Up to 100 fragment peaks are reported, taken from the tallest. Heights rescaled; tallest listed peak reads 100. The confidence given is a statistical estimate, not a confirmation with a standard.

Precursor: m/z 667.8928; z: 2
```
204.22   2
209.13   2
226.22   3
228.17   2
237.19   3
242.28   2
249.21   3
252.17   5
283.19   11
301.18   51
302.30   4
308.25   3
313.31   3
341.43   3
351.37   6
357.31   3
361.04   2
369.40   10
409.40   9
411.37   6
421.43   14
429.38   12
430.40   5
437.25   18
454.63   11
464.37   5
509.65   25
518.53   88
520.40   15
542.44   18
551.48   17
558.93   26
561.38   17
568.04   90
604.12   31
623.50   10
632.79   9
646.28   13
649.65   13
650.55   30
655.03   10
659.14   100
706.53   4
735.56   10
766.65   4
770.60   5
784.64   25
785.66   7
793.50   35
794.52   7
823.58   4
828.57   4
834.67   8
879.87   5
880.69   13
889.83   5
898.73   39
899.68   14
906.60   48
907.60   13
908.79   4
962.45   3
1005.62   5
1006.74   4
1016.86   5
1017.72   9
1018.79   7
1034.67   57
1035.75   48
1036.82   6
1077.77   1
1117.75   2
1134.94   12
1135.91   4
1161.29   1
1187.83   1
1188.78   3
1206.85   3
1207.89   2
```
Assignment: TVVHNIELKPGK
Conf.: very strong
Mods: none | Calculated monoisotopic mass: 1333.7718 Da | Mass error: -0.6 ppm | Residues whose order the peaks leave open: T1-V2, I6-E7
Fragment matches:
prec-18(2+)	659.14
y10(2+)	568.04
y9(2+)	518.53
b9	1034.67
y3	301.18
b8	906.60
y8	898.73
b7	793.50
y10-18(2+)	558.93
y7	784.64
b4	437.25
y5	542.44
b5	551.48
y8+i	899.68
y8-18	880.69
b8+i	907.60
y4	429.38
y10	1134.94
b9-17 or y9-18	1017.72
a4	409.40
y7+i	785.66
b7+i	794.52
y4-18	411.37
y7-18	766.65
y10+i	1135.91
b11	1188.78
y10-17	1117.75
y2	204.22

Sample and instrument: This one is from Staphylococcus aureus subsp. aureus str. Newman. The sample: strain: Newman; material: cells; medium: chemically defined medium without methionine; treatment: methionine addition after methionine deprivation; dose: 10 mM methionine. Digest: trypsin. Fragment tolerance: 0.5 m/z.